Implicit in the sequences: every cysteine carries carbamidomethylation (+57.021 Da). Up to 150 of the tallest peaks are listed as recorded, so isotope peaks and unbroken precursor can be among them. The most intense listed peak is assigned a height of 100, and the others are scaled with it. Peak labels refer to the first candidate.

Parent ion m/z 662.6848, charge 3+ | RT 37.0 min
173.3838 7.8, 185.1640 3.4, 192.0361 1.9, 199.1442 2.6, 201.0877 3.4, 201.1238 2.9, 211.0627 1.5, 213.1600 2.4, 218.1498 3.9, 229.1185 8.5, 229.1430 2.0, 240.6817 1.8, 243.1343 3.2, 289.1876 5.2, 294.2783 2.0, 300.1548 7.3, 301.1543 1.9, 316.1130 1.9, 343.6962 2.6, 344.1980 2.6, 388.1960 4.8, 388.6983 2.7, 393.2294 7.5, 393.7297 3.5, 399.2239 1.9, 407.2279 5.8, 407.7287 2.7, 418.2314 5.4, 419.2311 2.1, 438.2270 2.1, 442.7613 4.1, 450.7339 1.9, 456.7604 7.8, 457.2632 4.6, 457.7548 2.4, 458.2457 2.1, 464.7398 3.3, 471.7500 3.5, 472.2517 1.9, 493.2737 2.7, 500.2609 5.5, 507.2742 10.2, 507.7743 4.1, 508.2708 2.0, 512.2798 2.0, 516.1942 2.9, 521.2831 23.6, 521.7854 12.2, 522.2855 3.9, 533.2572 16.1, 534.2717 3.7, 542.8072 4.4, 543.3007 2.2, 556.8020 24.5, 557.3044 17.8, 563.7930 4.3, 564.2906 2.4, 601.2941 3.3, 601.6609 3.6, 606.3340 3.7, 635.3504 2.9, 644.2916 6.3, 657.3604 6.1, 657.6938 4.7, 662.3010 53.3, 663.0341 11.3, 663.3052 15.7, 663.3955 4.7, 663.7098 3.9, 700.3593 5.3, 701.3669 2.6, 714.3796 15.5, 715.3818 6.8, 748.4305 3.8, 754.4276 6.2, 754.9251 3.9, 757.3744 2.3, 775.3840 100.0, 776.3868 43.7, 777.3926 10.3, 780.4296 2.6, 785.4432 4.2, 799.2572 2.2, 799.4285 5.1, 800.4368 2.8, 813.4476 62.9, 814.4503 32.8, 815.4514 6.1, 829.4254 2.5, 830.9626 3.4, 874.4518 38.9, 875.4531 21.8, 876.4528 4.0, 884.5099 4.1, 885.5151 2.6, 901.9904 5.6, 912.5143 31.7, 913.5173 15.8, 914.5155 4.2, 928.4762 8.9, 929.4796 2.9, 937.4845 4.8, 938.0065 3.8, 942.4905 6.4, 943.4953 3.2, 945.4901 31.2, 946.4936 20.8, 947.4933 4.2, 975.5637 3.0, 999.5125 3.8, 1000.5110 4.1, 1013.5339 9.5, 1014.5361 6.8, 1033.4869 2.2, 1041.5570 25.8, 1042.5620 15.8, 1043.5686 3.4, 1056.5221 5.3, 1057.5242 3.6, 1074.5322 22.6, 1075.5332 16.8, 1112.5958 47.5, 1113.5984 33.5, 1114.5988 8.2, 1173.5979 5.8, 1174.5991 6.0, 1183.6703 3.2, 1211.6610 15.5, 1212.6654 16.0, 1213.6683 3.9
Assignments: 218.1498 is y2; 289.1876 is y3; 418.2314 is y4; 533.2572 is y5; 775.3840 is y7; 388.1960 is y7²⁺; 874.4518 is y8; 945.4901 is y9; 1074.5322 is y10; 1173.5979 is y11; 201.1238 is b2; 601.2941 is b5; 301.1543 is b5²⁺; 714.3796 is b6; 813.4476 is b7; 407.2279 is b7²⁺; 912.5143 is b8; 456.7604 is b8²⁺; 1041.5570 is b9; 521.2831 is b9²⁺; 1112.5958 is b10; 556.8020 is b10²⁺; 1211.6610 is b11; 606.3340 is b11²⁺; 644.2916 is y6-H2O; 757.3744 is y7-H2O; 464.7398 is y9-NH3²⁺; 1056.5221 is y10-H2O; 512.2798 is b9-H2O²⁺; 1183.6703 is a11; 185.1640 is LV-CO internal; 199.1442 is VV internal; 201.0877 is EA internal; 213.1600 is LV internal; 229.1185 is VE internal; 243.1343 is EL internal; 300.1548 is VEA internal; 316.1130 is DEA internal; 399.2239 is VVEA internal; 388.6983 is y7²⁺+i; 407.7287 is b7²⁺+i; 419.2311 is y4+i; 457.2632 is b8²⁺+i; 521.7854 is b9²⁺+i; 522.2855 is b9²⁺+2i; 557.3044 is b10²⁺+i; 715.3818 is b6+i; 776.3868 is y7+i; 777.3926 is y7+2i; 814.4503 is b7+i; 815.4514 is b7+2i; 875.4531 is y8+i; 876.4528 is y8+2i; 946.4936 is y9+i; 947.4933 is y9+2i; 1057.5242 is y10-H2O+i; 1075.5332 is y10+i; 1113.5984 is b10+i; 1114.5988 is b10+2i; 1174.5991 is y11+i; 1212.6654 is b11+i; 1213.6683 is b11+2i
Rank 1: LSDRELVVEAVIEDEAAK
Certainty: 0.99
Other possibilities: none
Elemental formula: C85H144N22O32; Calculated mass: 1985.0317 Da; Mass error: +0.4 ppm; Share of listed intensity explained: 70%; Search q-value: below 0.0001; Protein match: 3-hydroxybutyryl-CoA dehydrogenase (fadB21, A0A0D8FYK9); Residues: 79-96; Protein's organism: Ferrimicrobium acidiphilum
Likely also present: TYVHVTVLEYDSGGPLRNPYWGK/4 at m/z 663.59, with 701.3669 is b6; 800.4368 is b7; 913.5173 is b8; 1042.5620 is b9

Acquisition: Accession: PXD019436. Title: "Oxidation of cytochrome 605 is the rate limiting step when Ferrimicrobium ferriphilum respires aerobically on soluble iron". Sample source (organism): Ferrimicrobium acidiphilum DSM 19497. Sample details: strain: DSM 19497; material: cells. The protease here was trypsin. Spectra were acquired by HCD fragmentation; the instrument was Orbitrap Fusion.